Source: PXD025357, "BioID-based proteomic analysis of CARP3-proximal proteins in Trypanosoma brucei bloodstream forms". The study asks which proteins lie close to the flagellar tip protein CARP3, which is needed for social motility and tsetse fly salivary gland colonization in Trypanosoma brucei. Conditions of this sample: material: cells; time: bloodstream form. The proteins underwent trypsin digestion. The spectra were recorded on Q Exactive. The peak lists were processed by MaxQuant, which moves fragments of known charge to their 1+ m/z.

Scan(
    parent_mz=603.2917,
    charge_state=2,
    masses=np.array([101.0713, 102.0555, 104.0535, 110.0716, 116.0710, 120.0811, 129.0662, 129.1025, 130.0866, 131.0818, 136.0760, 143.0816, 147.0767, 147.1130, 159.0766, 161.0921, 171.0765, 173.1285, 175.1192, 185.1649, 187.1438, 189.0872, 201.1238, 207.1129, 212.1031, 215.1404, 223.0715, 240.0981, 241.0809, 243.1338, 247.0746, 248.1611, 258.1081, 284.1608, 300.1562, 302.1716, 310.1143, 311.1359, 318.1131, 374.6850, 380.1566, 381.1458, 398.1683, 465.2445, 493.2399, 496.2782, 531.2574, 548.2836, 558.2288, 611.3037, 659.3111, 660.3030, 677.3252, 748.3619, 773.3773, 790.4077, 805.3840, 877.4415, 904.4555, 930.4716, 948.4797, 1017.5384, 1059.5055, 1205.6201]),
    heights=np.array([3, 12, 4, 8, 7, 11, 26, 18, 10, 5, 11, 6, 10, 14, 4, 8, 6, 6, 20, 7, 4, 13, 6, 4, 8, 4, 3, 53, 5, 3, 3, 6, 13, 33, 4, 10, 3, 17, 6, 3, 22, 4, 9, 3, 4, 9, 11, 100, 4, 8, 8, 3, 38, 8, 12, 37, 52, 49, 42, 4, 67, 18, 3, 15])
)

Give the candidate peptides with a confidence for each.
EQASLEPFER
Probability correct: 99%

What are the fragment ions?
| m/z | ion |
|---|---|
| 101.0713 | imm Q |
| 102.0555 | a1 |
| 120.0811 | imm F |
| 131.0818 | int AS-CO |
| 159.0766 | int AS |
| 173.1285 | int SL-CO |
| 175.1192 | y1 |
| 201.1238 | int SL |
| 215.1404 | int LE-CO |
| 240.0981 | b2-H2O |
| 241.0809 | b2-NH3 |
| 243.1338 | int LE |
| 258.1081 | b2 |
| 311.1359 | b3-H2O |
| 398.1683 | b4-H2O |
| 531.2574 | y4-NH3 |
| 548.2836 | y4 |
| 659.3111 | y5-H2O |
| 660.3030 | y5-NH3 |
| 677.3252 | y5 |
| 773.3773 | y6-NH3 |
| 790.4077 | y6 |
| 877.4415 | y7 |
| 930.4716 | y8-H2O |
| 948.4797 | y8 |
| 1059.5055 | y9-NH3 |

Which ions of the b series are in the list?
b2.

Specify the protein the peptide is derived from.
Fibrillarin, putative (Tb10.61.1920, Q388C9), residues 281 to 290; number of other genes with the same peptide: 2.